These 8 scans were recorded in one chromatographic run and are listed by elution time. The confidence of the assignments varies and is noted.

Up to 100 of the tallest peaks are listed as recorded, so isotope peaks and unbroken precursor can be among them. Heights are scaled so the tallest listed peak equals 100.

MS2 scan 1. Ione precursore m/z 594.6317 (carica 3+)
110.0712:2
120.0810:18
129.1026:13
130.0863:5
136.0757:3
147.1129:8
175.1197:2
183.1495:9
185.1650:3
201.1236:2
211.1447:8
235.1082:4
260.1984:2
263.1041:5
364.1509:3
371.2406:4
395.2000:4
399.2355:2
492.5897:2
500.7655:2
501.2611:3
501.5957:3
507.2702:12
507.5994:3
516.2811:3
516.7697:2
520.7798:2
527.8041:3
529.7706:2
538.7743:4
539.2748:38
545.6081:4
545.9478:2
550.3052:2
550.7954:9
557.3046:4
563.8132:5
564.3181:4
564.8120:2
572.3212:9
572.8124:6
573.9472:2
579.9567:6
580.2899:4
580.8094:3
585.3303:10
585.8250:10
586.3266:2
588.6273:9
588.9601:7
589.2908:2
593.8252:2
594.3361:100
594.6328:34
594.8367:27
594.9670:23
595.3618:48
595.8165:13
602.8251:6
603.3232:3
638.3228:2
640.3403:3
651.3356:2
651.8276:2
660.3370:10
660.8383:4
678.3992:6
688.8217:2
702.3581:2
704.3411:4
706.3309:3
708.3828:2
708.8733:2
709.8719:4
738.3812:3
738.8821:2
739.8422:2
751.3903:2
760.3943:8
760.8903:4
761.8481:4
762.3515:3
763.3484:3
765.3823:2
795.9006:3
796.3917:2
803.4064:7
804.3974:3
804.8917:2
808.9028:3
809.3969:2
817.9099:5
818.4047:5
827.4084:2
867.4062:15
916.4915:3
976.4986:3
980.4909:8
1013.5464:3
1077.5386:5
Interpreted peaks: no ion series assigned
Putative IDs: no peptide assigned

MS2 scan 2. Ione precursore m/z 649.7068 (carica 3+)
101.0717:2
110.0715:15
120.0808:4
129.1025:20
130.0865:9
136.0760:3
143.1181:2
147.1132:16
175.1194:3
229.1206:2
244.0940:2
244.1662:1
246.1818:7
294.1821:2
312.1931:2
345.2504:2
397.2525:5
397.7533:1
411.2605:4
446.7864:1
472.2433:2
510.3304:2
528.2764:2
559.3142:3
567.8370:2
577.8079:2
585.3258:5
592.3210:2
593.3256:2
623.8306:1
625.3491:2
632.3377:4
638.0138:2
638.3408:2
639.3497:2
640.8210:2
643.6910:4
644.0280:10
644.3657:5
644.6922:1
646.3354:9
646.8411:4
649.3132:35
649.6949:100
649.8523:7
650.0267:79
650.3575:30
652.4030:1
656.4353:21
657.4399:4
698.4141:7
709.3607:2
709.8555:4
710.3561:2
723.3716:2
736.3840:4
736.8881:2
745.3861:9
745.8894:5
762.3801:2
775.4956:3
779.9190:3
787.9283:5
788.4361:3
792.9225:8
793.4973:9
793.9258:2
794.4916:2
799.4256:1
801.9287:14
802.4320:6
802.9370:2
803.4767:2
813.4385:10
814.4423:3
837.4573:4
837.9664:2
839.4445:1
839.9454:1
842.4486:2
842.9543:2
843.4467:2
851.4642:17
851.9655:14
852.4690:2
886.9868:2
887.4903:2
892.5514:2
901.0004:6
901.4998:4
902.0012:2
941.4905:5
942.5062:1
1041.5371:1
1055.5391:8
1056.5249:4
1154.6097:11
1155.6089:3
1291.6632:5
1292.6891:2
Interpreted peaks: 147.11 y1 +K, 246.18 y2 +V, 345.25 y3 +V, 656.44 y6 +PTI, 793.50 y7 +H, 397.25 y7^2, 446.79 y8^2 +V, 567.84 y10^2 +QN, 625.35 y11^2 +D, 472.24 b4, 585.33 b5 +L, 698.41 b6 +L, 813.44 b7 +D, 941.49 b8 +Q, 1055.54 b9 +N, 528.28 b9^2, 1154.61 b10 +V, 577.81 b10^2, 1291.66 b11 +H, 646.34 b11^2, 745.39 b13^2 +PT, 801.93 b14^2 +I, 851.46 b15^2 +V, 901.00 b16^2 +V, 129.10 y1-18, 130.09 y1-17, 736.38 b13-18^2, 792.92 b14-18^2, 842.45 b15-18^2, 842.95 b15-17^2, 644.03 precursor-17^3, 229.12 LD internal, 244.09 DQ internal, 294.18 PTI-18 internal, 312.19 PTI internal, 411.26 PTIV internal, 510.33 PTIVV internal, 101.07 immonium Q, 110.07 immonium H, 397.75 y7^2 iso1, 644.37 precursor-17^3 iso1, 646.84 b11^2 iso1, 657.44 y6 iso1, 736.89 b13-18^2 iso1, 745.89 b13^2 iso1, 802.43 b14^2 iso1, 802.94 b14^2 iso2, 814.44 b7 iso1, 851.97 b15^2 iso1, 852.47 b15^2 iso2, 901.50 b16^2 iso1, 902.00 b16^2 iso2, 1155.61 b10 iso1
Putative IDs:
  K(me)AEELLDQNVHPTIVVK: 80%
  KAE(me)ELLDQNVHPTIVVK: 5%
These differ only in where the modification sits.

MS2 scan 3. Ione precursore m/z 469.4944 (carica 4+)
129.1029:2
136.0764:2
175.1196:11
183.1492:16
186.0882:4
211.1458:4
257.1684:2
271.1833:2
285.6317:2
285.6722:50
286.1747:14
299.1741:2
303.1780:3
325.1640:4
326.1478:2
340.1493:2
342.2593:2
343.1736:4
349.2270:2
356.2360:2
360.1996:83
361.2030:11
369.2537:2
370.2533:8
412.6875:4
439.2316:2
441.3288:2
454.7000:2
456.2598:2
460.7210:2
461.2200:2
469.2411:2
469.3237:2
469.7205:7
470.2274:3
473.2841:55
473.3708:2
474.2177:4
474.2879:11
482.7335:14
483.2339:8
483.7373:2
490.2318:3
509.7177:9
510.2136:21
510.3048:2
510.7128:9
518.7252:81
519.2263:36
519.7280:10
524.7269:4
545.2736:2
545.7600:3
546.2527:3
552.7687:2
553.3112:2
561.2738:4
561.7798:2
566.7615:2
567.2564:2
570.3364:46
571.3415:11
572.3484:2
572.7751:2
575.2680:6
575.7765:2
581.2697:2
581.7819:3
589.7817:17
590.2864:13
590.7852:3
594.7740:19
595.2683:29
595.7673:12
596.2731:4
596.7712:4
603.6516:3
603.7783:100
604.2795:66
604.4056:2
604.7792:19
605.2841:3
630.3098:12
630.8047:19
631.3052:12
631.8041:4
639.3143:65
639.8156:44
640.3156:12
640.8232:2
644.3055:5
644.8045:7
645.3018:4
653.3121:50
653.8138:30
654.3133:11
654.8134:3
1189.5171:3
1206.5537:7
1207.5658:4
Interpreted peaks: 175.12 y1 +R, 303.18 y2 +Q, 360.20 y3 +G, 473.28 y4 +L, 570.34 y5 +P, 285.67 y5^2, 545.27 y10^2, 186.09 b2 +QG, 299.17 b3 +I, 1206.55 b11, 343.17 y3-17, 456.26 y4-17, 553.31 y5-17, 1189.52 b11-17, 136.08 immonium Y, 286.17 y5^2 iso1, 361.20 y3 iso1, 474.29 y4 iso1, 571.34 y5 iso1, 572.35 y5 iso2, 1207.57 b11 iso1
Putative IDs:
  QGIPLYNPDIGVPLGQR + a calcium ion in place of two protons (+37.947 Da) (site open): 90%

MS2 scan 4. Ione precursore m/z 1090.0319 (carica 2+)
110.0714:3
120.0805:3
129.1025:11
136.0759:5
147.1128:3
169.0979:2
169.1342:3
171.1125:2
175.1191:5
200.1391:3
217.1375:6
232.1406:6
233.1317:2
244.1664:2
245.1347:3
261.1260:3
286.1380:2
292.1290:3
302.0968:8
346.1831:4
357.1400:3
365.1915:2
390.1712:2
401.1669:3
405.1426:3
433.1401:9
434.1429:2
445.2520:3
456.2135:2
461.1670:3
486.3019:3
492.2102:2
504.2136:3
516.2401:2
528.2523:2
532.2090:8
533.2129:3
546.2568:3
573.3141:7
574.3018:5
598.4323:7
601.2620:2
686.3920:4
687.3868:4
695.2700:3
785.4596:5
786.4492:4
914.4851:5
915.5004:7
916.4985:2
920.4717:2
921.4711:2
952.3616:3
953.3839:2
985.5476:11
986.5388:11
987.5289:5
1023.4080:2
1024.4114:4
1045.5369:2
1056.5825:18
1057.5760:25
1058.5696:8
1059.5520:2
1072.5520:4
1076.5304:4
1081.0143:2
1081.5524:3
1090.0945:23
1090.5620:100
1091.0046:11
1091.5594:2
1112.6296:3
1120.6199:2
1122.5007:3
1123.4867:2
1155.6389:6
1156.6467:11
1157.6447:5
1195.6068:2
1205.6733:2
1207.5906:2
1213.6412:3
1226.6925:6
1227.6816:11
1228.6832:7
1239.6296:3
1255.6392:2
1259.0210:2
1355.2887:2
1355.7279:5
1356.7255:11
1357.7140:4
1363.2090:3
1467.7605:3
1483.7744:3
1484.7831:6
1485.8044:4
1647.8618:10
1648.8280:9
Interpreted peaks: 175.12 y1 +R, 232.14 y2 +G, 346.18 y3 +N, 445.25 y4 +V, 574.30 y5 +Q(deam), 687.39 y6 +I, 786.45 y7 +V, 915.50 y8 +E, 986.54 y9 +A, 1057.58 y10 +A, 1156.65 y11 +V, 1227.68 y12 +A, 1356.73 y13 +E, 1484.78 y14 +Q, 1647.86 y15 +Y, 302.10 b3 +ADD, 433.14 b4 +M, 532.21 b5 +V, 695.27 b6 +Y, 952.36 b8 +QE, 1023.41 b9 +A, 1122.50 b10 +V, 1467.76 y14-17, 405.14 a4, 504.21 a5, 1081.01 precursor-18^2, 492.21 YQEA internal, 136.08 immonium Y, 434.14 b4 iso1, 533.21 b5 iso1, 916.50 y8 iso1, 1157.64 y11 iso1, 1228.68 y12 iso1
Putative IDs:
  ADDMVYQEAVAAEVIQ(deam)VNGR: 85%
Modified residues: deamidation on Q16

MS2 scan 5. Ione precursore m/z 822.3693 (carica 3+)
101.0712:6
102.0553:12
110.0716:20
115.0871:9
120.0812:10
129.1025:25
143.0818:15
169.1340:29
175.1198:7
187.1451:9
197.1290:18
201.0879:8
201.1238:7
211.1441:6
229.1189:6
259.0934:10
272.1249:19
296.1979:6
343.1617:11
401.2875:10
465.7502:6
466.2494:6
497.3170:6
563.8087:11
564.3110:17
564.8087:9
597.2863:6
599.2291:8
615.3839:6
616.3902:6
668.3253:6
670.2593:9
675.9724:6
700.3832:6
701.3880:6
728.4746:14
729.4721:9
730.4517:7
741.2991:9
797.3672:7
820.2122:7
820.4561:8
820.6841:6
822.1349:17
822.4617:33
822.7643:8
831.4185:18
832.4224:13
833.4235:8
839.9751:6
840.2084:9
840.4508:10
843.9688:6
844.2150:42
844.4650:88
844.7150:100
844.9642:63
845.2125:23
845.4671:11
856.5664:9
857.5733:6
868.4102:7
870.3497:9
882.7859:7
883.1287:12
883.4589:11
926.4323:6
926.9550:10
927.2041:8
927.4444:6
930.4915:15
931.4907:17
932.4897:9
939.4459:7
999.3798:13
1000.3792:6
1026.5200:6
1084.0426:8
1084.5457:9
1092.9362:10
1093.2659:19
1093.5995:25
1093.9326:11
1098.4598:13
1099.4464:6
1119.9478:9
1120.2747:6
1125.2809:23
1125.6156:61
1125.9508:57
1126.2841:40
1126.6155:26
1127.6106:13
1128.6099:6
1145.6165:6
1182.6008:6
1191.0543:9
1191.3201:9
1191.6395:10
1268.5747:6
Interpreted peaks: 599.23 y5, 670.26 y6 +A, 741.30 y7 +A, 870.35 y8 +E, 999.38 y9 +E, 1098.46 y10 +V, 143.08 b2 +AA, 272.12 b3 +E, 343.16 b4 +A, 668.33 b7 +PVE, 797.37 b8 +E, 868.41 b9 +A, 939.45 b10 +A, 1268.57 b13 +AEE, 259.09 y2-17, 115.09 a2, 101.07 immonium Q, 102.06 immonium E, 1000.38 y9 iso1
Putative IDs:
  AAEAPVEEAAAEEVVEEAAAETQE and a sodium ion in place of a proton (+21.982 Da), position not fixed by the fragments: 90%

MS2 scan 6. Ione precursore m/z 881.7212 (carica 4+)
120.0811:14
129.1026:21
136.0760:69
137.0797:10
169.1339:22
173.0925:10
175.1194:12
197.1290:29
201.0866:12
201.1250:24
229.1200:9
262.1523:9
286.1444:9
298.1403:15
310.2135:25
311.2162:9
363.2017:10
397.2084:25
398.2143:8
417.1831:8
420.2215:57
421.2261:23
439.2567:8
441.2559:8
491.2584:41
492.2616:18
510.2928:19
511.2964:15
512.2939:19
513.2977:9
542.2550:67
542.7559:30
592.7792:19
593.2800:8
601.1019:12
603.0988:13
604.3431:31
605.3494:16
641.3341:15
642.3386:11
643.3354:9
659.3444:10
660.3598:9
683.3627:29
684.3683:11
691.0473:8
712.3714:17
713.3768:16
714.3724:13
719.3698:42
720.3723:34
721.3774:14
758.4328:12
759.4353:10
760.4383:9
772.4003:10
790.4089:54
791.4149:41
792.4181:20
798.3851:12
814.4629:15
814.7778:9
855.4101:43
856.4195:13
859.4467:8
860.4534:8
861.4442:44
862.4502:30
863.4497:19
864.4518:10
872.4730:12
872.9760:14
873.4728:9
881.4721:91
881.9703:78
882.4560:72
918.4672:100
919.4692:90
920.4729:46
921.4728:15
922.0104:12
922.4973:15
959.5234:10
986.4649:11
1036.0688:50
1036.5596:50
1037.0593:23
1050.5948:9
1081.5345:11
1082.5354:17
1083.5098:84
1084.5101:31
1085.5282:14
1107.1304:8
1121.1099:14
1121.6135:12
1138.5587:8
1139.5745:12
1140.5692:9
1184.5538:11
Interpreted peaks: 175.12 y1 +R, 683.36 y7, 798.39 y8 +N(deam), 855.41 y9 +G, 986.46 y10 +M, 1083.51 y11 +P, 542.26 y11^2, 1184.55 y12 +T, 592.78 y12^2, 229.12 b2 +DI, 286.14 b3 +G, 417.18 b4 +M, 772.40 b7 +LEL, 922.01 b17^2, 1036.07 b19^2 +ID, 691.05 b19^3, 1121.11 b21^2 +VA, 814.46 b23^3 +VT, 201.13 a2, 439.26 PLID internal, 136.08 immonium Y, 137.08 immonium Y iso1, 542.76 y11^2 iso1, 593.28 y12^2 iso1, 684.37 y7 iso1, 856.42 y9 iso1, 1084.51 y11 iso1, 1121.61 b21^2 iso1
Putative IDs:
  DIGMLELAEKAGIKYPLIDVAVTPMGN(deam)GAGH(ox)AVR: 98%
Modified residues: deamidation on N27 and oxidation on H31

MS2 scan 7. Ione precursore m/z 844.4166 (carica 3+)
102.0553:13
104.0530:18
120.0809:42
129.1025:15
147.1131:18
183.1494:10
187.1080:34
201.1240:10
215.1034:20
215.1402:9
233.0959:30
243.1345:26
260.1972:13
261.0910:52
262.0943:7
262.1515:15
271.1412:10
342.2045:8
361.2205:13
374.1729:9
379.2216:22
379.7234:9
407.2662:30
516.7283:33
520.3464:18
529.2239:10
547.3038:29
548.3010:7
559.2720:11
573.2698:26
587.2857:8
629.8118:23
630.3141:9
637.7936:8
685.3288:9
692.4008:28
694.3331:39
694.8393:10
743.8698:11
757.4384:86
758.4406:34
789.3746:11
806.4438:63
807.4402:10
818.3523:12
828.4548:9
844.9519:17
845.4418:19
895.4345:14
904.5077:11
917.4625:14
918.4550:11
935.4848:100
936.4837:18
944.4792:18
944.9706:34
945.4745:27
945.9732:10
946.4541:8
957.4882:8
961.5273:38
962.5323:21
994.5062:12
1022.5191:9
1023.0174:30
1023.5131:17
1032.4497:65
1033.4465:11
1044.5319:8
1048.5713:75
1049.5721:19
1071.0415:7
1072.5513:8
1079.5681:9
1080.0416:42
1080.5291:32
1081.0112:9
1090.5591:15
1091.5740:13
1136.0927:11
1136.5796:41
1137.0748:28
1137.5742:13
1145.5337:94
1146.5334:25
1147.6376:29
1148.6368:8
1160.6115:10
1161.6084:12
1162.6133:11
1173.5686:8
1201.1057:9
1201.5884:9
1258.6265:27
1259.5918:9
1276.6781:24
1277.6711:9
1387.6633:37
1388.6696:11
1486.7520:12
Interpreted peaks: 262.15 y2 +SR, 361.22 y3 +V, 547.30 y4 +W, 757.44 y6 +PI, 379.22 y6^2, 904.51 y7 +F, 961.53 y8 +G, 1090.56 y9 +E, 1161.61 y10 +A, 944.48 y16^2, 1022.52 y18^2 +GV, 1136.09 y20^2 +LN, 261.09 b2 +ME, 374.17 b3 +L, 1072.55 y9-18, 233.10 a2, 271.14 NGV internal, 102.06 immonium E, 104.05 immonium M, 120.08 immonium F, 262.09 b2 iso1, 379.72 y6^2 iso1, 758.44 y6 iso1, 962.53 y8 iso1, 1162.61 y10 iso1
Putative IDs:
  MELNGVVIEDTFAEGFPIWVSR with a sodium ion in place of a proton (+21.982 Da) (unlocalised): 90%

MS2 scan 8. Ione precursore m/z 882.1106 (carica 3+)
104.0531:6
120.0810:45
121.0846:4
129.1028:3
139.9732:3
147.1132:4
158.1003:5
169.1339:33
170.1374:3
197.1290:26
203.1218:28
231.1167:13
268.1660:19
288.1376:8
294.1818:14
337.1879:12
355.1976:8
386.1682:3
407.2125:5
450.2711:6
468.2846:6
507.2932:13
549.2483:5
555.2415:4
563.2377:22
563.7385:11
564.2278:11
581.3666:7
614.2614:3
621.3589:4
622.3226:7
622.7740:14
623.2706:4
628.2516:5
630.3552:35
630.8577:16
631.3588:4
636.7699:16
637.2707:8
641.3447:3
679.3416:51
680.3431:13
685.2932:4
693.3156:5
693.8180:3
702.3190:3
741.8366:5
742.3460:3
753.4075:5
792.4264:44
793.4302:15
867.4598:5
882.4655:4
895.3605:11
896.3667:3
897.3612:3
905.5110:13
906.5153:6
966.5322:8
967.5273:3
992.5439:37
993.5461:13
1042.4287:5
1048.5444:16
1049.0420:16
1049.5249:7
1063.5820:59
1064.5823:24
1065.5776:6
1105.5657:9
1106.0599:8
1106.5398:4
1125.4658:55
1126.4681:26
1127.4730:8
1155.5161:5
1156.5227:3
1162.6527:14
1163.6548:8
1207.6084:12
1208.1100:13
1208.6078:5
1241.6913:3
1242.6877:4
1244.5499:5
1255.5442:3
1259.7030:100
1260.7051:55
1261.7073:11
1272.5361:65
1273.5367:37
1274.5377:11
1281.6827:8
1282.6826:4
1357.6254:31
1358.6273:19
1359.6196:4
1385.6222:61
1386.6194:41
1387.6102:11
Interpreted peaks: 147.11 y1 +K, 294.18 y2 +F, 197.13 y3^2 +V, 507.29 y4 +N, 622.32 y5 +D, 679.34 y6 +G, 792.43 y7 +L, 905.51 y8 +L, 992.54 y9 +S, 1063.58 y10 +A, 1162.65 y11 +V, 1259.70 y12 +P, 630.36 y12^2, 1048.54 y19^2, 1105.57 y20^2 +N, 1207.61 y22^2 +GF, 231.12 b2 +MV, 288.14 b3 +G, 549.25 b5 +FN, 1125.47 b10, 1272.54 b11 +F, 1385.62 b12 +I, 129.10 y1-18, 1241.69 y12-18, 1242.69 y12-17, 203.12 a2, 1244.55 a11, 1357.63 a12, 268.17 PVA internal, 355.20 PVAS internal, 386.17 GDNV internal, 468.28 PVASL internal, 581.37 PVASLL internal, 104.05 immonium M, 120.08 immonium F, 121.08 immonium F iso1, 630.86 y12^2 iso1, 631.36 y12^2 iso2, 680.34 y6 iso1, 793.43 y7 iso1, 906.52 y8 iso1, 993.55 y9 iso1, 1049.04 y19^2 iso1, 1064.58 y10 iso1, 1065.58 y10 iso2, 1106.06 y20^2 iso1, 1126.47 b10 iso1, 1127.47 b10 iso2, 1163.65 y11 iso1, 1208.11 y22^2 iso1, 1208.61 y22^2 iso2, 1260.71 y12 iso1, 1261.71 y12 iso2, 1273.54 b11 iso1, 1274.54 b11 iso2, 1358.63 a12 iso1, 1359.62 a12 iso2, 1386.62 b12 iso1
Putative IDs:
  MVGFNPDNIDFIPVASLLGDNVFK + a sodium ion in place of a proton (+21.982 Da) (site open): 90%

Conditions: Species in the dataset: Nitratidesulfovibrio vulgaris str. Hildenborough and Methanococcus maripaludis S2. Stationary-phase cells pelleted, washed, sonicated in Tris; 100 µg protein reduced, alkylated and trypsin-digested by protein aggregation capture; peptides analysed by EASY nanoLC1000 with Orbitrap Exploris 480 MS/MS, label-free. Proteins were cut into peptides with trypsin. Tandem mass spectra were obtained on Orbitrap Exploris 480 by means of HCD fragmentation.